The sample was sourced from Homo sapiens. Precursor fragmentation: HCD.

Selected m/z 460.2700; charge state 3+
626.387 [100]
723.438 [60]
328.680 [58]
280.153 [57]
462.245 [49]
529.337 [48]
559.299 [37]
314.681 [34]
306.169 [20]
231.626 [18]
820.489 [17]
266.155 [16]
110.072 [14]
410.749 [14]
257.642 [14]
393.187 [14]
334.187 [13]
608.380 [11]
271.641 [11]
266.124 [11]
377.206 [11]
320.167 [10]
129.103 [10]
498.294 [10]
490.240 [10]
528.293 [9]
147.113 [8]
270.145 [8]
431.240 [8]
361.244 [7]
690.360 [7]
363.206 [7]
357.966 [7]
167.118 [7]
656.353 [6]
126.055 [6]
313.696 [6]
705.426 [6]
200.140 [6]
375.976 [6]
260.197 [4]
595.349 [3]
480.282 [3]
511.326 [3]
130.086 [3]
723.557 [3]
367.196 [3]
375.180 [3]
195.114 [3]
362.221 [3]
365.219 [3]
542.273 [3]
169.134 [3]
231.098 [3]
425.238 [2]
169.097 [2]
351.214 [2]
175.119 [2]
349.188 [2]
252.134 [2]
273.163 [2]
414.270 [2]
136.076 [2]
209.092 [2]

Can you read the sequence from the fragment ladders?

The precursor ion (m/z 460.2700, charge 3+) has a neutral mass of 1377.788 Da.

With water plus a proton (19.018) as the starting point, the y ladder from the C-terminus reads:
y1 147.113: +128.095 = K
y2 260.197: +113.084 = L/I
y3 361.244: +101.047 = T
y5 529.337: +168.093 = tentatively A + P, order unknown
y6 626.387: +97.050 = P
y7 723.438: +97.051 = P
y8 820.489: +97.051 = P
Remaining mass between the last y ion and MH+: 558.31 = residues not identified by this step

The b ions, taken from the N-terminus, build up from a proton (1.007):
b(n) 334.187: +333.180 = residues not identified by this step
b(n) 462.245: +128.058 = Q
b(n) 559.299: +97.054 = P
b(n) 656.353: +97.054 = P

These singly charged ions give only part of the sequence: [333.180]QPPPP[168.093]TLK. L = Leu or Ile.

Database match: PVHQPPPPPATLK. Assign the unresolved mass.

- PVH: calculated 333.180, observed 333.180
- PA: calculated 168.090, observed 168.093
Whole peptide: calculated 1377.777 Da, measured 1377.788.

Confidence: 0.90
Ion assignments:
147.113  y1
260.197  y2
361.244  y3
529.337  y5
626.387  y6
313.696  y6++
723.438  y7
362.221  y7++
820.489  y8
410.749  y8++
334.187  b3
462.245  b4
231.626  b4++
559.299  b5
280.153  b5++
656.353  b6
328.680  b6++
377.206  b7++
129.103  y1-H2O
130.086  y1-NH3
414.270  y4-H2O
511.326  y5-H2O
608.380  y6-H2O
705.426  y7-H2O
542.273  b5-NH3
271.641  b5-NH3++
320.167  b6-NH3++
169.134  a2
167.118  internal PP-CO
169.097  internal PA
195.114  internal PP
252.134  internal PAT-H2O
266.124  internal HQ
270.145  internal PAT
367.196  internal PPAT
480.282  internal PPATL
110.072  immonium H